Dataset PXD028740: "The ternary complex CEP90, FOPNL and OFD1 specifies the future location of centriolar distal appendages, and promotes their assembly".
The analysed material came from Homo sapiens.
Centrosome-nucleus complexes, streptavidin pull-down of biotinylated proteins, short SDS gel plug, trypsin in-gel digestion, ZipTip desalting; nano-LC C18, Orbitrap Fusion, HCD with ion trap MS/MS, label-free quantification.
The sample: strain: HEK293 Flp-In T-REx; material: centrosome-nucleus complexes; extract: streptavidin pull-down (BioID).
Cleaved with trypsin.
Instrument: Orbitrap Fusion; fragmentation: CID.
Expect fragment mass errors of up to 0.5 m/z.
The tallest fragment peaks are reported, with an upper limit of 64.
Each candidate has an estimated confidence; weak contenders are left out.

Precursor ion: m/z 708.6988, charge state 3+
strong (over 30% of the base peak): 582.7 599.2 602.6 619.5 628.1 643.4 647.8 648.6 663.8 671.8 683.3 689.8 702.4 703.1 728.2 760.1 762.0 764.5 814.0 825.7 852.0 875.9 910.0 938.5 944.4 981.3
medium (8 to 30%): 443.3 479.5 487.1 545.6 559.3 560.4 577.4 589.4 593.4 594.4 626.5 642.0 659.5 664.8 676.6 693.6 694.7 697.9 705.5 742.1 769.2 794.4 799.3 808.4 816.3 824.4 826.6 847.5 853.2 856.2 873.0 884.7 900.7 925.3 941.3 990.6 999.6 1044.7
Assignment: KDAGTDKNPPETAPVEVVEK, very strong
Mass error: -0.0 ppm
Bond coverage: 10 of 19
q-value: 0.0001
Protein's organism: Homo sapiens
Order not shown by the fragments: K1-D2, A3-D6, K7-N8, P10-E11, V15-V17, E19-K20
Peaks accounted for:
y6 702.4
y7 799.3
y11++ 599.2
y12++ 647.8
y14++ 769.2
y18++ 941.3
b11++ 577.4
b12++ 628.1
b17++ 875.9
b18++ 925.3